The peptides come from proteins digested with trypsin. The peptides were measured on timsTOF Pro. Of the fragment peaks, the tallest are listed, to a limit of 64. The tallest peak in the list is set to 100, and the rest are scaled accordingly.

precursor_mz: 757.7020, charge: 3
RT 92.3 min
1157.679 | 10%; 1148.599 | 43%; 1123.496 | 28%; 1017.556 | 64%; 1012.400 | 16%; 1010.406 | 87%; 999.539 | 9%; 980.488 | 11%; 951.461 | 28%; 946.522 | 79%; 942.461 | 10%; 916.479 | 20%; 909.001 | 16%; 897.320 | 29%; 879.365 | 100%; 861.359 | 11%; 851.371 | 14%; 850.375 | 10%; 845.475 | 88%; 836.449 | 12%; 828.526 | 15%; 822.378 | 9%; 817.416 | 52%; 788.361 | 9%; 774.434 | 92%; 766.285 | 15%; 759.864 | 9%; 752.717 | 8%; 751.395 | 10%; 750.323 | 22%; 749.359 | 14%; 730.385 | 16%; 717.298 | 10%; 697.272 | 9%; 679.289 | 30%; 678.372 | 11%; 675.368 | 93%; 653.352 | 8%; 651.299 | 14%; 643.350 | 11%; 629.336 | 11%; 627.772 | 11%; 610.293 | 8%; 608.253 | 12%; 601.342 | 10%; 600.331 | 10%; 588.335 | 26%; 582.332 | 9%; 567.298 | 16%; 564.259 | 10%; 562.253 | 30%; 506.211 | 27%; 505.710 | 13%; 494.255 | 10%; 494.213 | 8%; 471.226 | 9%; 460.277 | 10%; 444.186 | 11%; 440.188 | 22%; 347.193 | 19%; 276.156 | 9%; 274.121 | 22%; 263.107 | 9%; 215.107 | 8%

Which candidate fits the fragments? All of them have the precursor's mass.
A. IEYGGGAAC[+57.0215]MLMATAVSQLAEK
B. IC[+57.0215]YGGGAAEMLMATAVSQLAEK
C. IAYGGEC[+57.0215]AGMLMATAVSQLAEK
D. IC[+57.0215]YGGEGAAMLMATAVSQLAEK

Option: B; peptide: IC[+57.0215]YGGGAAEMLMATAVSQLAEK. Matched b and y fragment ions: 13 for A, 18 for B, 13 for C and 15 for D.

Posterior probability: 0.99
Peak assignments: 879.37 b9+ | 675.37 y6+ | 774.43 y7+ | 845.48 y8+ | 1010.41 b10+ | 946.52 y9+ | 1017.56 y10+ | 1148.60 y11+ | 679.29 b7+ | 1123.50 b11+ | 588.34 y5+ | 750.32 b8+ | 274.12 b2+ | 347.19 y3+ | 851.37 a9+ | 608.25 b6+ | 861.36 b9-H2O+ | 460.28 y4+ | 276.16 y2+ | 999.54 y10-H2O+ | 494.21 b4+